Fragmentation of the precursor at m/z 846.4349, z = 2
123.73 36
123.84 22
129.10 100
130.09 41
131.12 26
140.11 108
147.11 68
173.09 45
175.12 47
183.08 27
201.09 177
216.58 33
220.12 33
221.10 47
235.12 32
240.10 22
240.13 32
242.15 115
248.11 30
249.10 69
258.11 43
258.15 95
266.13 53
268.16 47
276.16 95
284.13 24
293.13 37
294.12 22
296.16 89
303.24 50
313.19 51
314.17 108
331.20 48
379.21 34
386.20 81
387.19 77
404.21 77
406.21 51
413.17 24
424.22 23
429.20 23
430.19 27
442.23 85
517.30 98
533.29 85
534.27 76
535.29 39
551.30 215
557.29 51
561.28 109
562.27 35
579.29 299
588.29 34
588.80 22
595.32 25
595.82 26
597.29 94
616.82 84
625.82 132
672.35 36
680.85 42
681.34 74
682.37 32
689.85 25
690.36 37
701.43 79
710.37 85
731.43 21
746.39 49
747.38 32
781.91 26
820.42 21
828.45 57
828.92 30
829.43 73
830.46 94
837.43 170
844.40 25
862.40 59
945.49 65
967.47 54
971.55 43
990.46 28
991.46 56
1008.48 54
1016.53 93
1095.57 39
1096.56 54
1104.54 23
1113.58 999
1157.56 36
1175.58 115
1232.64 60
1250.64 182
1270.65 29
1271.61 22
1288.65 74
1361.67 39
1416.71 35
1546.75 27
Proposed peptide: EAIQHPADEK[Propionyl]LQEK (prob. 90%)
Modified residues: propionylation on K10; Share of listed intensity explained: 77%; Bond coverage: 13 of 13; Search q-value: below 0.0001; Protein: CYFIP-related Rac1 interactor B (CYRIB, Q9NUQ9)
Fragment annotation:
  1113.58 y(9)
  579.29 b(5)
  551.30 a(5)
  1250.64 y(10)
  201.09 b(2)
  837.43 parent-H2O 2+
  625.82 y(10) 2+
  242.15 internal IQ
  1175.58 b(10)
  561.28 b(5)-H2O
  314.17 b(3)
  129.10 y(1)-H2O
  517.30 y(4)
  258.15 y(2)-H2O
  276.16 y(2)
  830.46 y(6)
  597.29 internal PADEK[Propionyl]
  1016.53 y(8)
  296.16 b(3)-H2O
  710.37 internal PADEK[Propionyl]L
  442.23 b(4)
  616.82 y(10)-H2O 2+
  386.20 y(3)-H2O
  701.43 y(5)
  387.19 y(3)-NH3
  404.21 y(3)
  681.34 y(11)-NH3 2+
  1288.65 b(11)
  147.11 y(1)
  945.49 y(7)
  1232.64 y(10)-H2O
  862.40 b(8)
  991.46 b(9)
  1096.56 y(9)-NH3
  266.13 internal QH
  557.29 y(9) 2+
  313.19 internal AIQ
  746.39 y(12) 2+
  173.09 a(2)
  258.11 internal QE
  680.85 y(11)-H2O 2+
  130.09 y(1)-NH3
  1095.57 y(9)-H2O
  1361.67 y(11)-NH3
  1157.56 b(10)-H2O
  1416.71 b(12)
  379.21 internal IQH
  588.29 b(10) 2+
  747.38 b(7)
  235.12 internal HP
  1270.65 b(11)-H2O
  183.08 b(2)-H2O
  781.91 y(13) 2+
  844.40 b(8)-H2O
  689.85 y(11) 2+
  413.17 internal PADE
  284.13 internal PAD
  429.20 internal DEK[Propionyl]
  424.22 b(4)-H2O
  240.10 internal QE-H2O

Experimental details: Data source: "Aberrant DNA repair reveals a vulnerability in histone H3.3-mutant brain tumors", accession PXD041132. This sample is of Homo sapiens origin. Recorded for this sample: strain: U2OS; material: cells (histone gel bands from total extract). The protein sample was treated with trypsin for digestion. Acquisition: HCD on Q Exactive HF.